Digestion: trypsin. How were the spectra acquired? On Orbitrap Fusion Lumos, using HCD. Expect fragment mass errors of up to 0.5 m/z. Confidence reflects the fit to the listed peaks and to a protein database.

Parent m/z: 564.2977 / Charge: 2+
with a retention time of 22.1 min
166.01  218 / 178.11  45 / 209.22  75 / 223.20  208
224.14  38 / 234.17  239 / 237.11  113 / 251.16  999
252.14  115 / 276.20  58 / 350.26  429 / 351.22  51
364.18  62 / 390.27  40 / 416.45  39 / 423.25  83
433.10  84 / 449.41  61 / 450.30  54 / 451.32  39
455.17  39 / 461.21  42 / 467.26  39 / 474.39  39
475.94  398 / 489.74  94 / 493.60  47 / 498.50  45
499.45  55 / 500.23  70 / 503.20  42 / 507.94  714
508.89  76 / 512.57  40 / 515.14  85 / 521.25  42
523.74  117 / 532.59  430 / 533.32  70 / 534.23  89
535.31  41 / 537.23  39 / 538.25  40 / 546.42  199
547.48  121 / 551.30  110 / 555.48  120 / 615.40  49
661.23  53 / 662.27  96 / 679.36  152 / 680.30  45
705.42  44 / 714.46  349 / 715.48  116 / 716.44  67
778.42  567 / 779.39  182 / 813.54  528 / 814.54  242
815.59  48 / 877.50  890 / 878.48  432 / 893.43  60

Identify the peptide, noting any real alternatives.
{"LHVVQQM(+15.99)EK": "almost certain"}

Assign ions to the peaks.
y2 at 276.20, y3 at 423.25, y4 at 551.30, y5 at 679.36, y6 at 778.42, y7 at 877.50, y8^2+ at 507.94, b2 at 251.16, b3 at 350.26, b4 at 449.41, b6 at 705.42, y4-H2O at 533.32, y4-NH3 at 534.23, y5-NH3 at 662.27, b2-NH3 at 234.17, a2 at 223.20, parent-H2O^2+ at 555.48, b3 iso1 at 351.22, y4-NH3 iso1 at 535.31, y5 iso1 at 680.30, y6 iso1 at 779.39, y7 iso1 at 878.48

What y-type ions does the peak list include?
y2, y3, y4, y5, y6, y7 and y8.

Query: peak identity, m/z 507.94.
m/z 507.94 corresponds to y8^2+, i.e. the last 8 residues (HVVQQMEK), charge 2+.

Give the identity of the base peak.
Ion: b2. m/z: 251.16. Corresponds to the first 2 residues (LH), charge 1+.

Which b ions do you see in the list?
b2, b3, b4 and b6.